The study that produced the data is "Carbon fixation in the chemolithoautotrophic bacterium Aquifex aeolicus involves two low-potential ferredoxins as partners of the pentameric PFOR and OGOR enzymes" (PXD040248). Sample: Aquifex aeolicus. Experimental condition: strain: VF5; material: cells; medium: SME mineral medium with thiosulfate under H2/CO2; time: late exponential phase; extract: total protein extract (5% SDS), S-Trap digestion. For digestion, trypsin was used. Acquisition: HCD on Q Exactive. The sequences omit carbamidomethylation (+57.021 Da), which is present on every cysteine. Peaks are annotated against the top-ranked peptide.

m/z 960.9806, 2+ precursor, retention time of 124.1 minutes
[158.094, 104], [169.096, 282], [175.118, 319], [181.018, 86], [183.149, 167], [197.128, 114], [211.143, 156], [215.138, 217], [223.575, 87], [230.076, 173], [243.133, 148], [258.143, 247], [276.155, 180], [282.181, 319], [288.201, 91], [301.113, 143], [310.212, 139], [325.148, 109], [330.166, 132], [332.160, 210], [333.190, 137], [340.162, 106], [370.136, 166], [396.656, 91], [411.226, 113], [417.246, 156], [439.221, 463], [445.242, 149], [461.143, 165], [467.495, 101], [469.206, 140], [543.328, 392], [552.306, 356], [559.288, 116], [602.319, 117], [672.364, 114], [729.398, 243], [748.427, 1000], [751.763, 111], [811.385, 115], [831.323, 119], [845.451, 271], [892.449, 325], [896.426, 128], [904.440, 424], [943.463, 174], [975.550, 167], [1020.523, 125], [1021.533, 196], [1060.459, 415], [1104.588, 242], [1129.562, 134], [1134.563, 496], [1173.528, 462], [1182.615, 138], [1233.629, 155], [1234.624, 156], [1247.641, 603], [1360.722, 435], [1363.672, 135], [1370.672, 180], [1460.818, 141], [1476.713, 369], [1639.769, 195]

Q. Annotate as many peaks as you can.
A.
- y2+, 276.155
- y3+, 439.221
- y4+, 552.306
- y6+, 748.427
- y8+, 975.550
- y9+, 1104.588
- y10+, 1233.629
- y12+, 1476.713
- y13+, 1639.769
- y15++, 904.440
- b2+, 211.143
- b3+, 282.181
- b4+, 445.242
- b5+, 559.288
- b9+, 1060.459
- b10+, 1173.528
- y2-H2O+, 258.143
- y13-H2O++, 811.385
- a2+, 183.149
- a4+, 417.246
- internal-PA, 169.096
- internal-PV, 197.128
- internal-IPV, 310.212
- internal-PAY, 332.160
- internal-PVLYE, 602.319
- y10+ iso1, 1234.624

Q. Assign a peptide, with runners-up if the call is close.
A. IPAYNEEENIPVLYEK
Estimated confidence: 0.99

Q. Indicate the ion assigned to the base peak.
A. At m/z 748.427 the ion is y6+, which denotes the last 6 residues (PVLYEK), charge 1+.